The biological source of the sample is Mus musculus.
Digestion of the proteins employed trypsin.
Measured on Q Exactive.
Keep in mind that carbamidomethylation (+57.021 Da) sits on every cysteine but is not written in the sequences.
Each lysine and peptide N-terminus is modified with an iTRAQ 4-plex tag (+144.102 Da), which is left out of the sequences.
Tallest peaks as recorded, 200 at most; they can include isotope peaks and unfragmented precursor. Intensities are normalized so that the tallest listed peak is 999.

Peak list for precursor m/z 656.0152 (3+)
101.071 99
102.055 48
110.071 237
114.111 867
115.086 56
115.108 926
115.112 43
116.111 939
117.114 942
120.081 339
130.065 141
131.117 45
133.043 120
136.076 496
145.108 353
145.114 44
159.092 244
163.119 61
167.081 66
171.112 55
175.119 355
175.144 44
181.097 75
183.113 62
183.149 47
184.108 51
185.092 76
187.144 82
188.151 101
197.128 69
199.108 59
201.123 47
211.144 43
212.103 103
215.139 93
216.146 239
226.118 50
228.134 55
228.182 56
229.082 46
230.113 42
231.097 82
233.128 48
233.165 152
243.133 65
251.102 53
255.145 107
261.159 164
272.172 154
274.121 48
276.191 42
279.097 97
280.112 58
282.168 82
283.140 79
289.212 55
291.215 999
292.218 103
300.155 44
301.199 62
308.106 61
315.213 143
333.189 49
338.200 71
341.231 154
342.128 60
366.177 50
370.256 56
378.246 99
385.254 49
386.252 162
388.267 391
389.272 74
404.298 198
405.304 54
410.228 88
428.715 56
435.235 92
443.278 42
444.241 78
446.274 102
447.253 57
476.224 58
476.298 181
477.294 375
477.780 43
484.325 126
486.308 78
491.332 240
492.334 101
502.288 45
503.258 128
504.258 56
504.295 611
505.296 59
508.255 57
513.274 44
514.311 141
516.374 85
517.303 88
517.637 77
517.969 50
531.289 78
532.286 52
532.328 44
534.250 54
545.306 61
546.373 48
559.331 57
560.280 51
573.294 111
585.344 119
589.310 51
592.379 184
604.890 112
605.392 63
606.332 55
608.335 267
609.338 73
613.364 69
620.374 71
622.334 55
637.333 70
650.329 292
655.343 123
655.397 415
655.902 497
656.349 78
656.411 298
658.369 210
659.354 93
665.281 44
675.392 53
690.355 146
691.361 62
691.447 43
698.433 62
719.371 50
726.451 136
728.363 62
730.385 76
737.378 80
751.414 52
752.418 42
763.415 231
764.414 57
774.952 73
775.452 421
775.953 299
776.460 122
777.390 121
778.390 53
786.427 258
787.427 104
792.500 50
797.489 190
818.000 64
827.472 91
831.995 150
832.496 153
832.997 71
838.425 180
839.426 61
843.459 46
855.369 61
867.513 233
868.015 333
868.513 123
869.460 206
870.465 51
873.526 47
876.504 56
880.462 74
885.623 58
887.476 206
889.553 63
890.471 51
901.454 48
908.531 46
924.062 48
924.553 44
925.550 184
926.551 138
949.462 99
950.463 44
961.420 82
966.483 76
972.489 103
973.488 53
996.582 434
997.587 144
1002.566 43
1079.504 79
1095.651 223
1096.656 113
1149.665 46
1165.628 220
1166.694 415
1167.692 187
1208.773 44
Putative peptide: PVYPGQTLQTEMWK (0.99)
Calculated mass: 1965.0274 Da | Precursor error: -1.8 ppm | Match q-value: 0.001 | From protein: Peroxisomal multifunctional enzyme type 2 (Hsd17b4, P51660) | Protein's organism: Mus musculus | Neutral mass: 1965.024 Da | Order taken from the database: P1-V2, P4-G5
Fragment assignments: y1 at 291.215, y2 at 477.294, y3 at 608.335, y4 at 737.378, y5 at 838.425, y6 at 966.483, b2 at 341.231, b3 at 504.295, b5 at 658.369, b6 at 786.427, b7 at 887.476, y4-H2O at 719.371, y6-NH3 at 949.462, b7-H2O at 869.460, a3 at 476.298, internal PGQ at 283.140, Imm-Q at 101.071, Imm-E at 102.055, Imm-Y at 136.076, Imm-W at 159.092, tag ion at 145.108, reporter ion at 114.111, reporter ion at 115.108, reporter ion at 115.112, reporter ion at 116.111, reporter ion at 117.114, y1 13C at 292.218, b3 13C at 505.296, y3 13C at 609.338, b6 13C at 787.427, y5 13C at 839.426, b7-H2O 13C at 870.465, y6-NH3 13C at 950.463